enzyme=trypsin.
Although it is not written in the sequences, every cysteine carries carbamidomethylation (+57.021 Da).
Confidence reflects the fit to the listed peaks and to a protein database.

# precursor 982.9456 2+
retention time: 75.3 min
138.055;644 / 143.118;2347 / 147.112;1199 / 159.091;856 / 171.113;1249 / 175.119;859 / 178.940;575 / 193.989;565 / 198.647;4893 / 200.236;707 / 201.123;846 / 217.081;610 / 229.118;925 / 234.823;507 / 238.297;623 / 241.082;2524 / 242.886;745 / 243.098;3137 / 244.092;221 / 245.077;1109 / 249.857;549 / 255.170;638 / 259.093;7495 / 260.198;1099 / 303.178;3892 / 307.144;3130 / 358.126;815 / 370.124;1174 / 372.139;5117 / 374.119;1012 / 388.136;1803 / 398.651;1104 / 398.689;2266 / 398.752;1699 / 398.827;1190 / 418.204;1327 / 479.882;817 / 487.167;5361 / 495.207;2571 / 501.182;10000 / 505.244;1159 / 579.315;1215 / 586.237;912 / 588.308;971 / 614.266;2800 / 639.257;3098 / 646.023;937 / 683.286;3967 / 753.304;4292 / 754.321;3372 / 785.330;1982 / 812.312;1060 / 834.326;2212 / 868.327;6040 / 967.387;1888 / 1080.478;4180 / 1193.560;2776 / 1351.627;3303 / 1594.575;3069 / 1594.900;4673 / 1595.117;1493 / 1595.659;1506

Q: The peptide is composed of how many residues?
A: It has 18 residues.

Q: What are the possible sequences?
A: [Acetyl]-AEEEISALVIDNGSGMCK
ID confidence: fairly confident

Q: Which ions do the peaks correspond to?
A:
y1: 147.112
int(IS): 201.123
int(ID): 229.118
int(EE-H2O): 241.082
b2: 243.098
int(EE): 259.093
y2: 307.144
int(EEE-H2O): 370.124
b3: 372.139
int(EEE): 388.136
y4: 495.207
b4: 501.182
b5: 614.266
y6: 639.257
b6-H2O: 683.286
y7: 753.304
b7-H2O: 754.321
y8: 868.327
y10: 1080.478
y11: 1193.560
y13: 1351.627